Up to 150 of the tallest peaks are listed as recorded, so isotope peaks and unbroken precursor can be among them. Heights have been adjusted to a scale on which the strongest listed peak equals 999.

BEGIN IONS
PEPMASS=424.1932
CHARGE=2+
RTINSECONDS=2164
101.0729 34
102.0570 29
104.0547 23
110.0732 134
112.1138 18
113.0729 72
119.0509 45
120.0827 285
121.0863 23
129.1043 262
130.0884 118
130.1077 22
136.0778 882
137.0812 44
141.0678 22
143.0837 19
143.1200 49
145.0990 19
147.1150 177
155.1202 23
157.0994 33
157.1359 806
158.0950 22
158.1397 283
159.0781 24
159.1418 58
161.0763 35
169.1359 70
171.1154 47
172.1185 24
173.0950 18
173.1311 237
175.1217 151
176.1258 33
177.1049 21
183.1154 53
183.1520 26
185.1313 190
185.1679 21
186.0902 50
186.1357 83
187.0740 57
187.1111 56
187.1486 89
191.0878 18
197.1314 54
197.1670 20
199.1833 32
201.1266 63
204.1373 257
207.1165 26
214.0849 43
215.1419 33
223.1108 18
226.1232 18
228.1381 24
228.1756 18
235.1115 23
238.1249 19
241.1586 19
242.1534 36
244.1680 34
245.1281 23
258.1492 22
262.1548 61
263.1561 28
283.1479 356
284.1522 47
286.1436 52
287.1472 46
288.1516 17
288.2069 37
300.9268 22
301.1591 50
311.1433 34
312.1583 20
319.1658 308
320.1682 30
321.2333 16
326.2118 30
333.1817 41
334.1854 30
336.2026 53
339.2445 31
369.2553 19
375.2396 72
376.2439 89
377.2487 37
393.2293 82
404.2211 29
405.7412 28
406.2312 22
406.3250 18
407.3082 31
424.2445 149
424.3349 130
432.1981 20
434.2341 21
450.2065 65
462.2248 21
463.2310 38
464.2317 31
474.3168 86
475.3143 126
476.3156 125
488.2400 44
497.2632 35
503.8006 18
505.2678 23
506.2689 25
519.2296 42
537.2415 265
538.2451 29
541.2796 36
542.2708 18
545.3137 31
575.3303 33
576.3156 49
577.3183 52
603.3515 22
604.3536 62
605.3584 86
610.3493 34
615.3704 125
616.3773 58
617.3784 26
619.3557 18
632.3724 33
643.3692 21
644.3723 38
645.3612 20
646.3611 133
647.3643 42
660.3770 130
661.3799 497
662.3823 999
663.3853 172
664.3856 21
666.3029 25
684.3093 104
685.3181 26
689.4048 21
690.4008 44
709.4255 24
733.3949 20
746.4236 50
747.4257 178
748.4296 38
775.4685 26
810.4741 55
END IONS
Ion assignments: 147.1150: y1 | 204.1373: y2 | 319.1658: y3 | 450.2065: y4 | 537.2415: y5 | 684.3093: y6 | 311.1433: b2 | 129.1043: y1-18 | 130.0884: y1-17 | 187.1111: y2-17 | 432.1981: y4-18 | 519.2296: y5-18 | 666.3029: y6-18 | 283.1479: a2 | 104.0547: imm M | 120.0827: imm F | 136.0778: imm Y | 121.0863: imm F M+1 | 130.1077: y1-18 M+1 | 137.0812: imm Y M+1 | 284.1522: a2 M+1 | 320.1682: y3 M+1 | 538.2451: y5 M+1 | 685.3181: y6 M+1
Best candidate: YFSMN[+0.9840]GK
Probability correct: 99%
Alternative assignments: none in contention
Mass error: +16.1 ppm; Bond coverage: 6 of 6; Protein: MurR/RpiR family transcriptional regulator (BTBSAS_20054, A0A1D2K6E9); Residues: 133-139; Taxon: Brochothrix thermosphacta; Measured neutral mass: 846.372 Da

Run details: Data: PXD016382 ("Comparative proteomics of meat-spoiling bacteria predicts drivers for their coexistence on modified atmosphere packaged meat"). Recorded for this sample: material: bacterial cells; medium: meat simulation medium; time: exponential growth phase. The protease here was trypsin. The mass spectrometer used was Q Exactive HF-X, with HCD as the fragmentation method.